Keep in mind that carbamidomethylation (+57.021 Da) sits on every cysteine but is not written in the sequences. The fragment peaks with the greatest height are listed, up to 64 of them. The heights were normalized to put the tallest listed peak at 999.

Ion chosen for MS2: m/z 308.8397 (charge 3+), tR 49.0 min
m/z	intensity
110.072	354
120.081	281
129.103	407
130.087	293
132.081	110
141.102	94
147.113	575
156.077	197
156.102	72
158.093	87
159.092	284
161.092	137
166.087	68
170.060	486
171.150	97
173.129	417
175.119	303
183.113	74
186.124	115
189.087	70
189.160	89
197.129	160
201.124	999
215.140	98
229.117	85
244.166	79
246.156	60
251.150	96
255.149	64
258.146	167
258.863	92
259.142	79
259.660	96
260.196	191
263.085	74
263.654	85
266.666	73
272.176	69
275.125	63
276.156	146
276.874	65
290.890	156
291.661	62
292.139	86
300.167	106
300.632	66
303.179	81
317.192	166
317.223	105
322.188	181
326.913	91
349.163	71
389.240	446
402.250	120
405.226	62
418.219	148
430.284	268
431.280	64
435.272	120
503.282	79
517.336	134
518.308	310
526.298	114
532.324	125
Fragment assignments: 110.072 = imm. H | 120.081 = imm. F | 158.093 = y(1)-NH3 | 175.119 = y(1) | 266.666 = y(4)++ | 292.139 = b(3) | 317.192 = y(5)++ | 322.188 = y(2) | 405.226 = y(7)-H2O++ | 435.272 = y(3) | 532.324 = y(4)
Peptide matches:
1. PGHTPIFR, moderate, 80%
2. something unlisted, very low, 20%

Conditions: Experimental condition: organism: Gallus gallus; fraction: high-pH fraction 7. Proteins were cut into peptides with trypsin. Instrument: Q Exactive, HCD.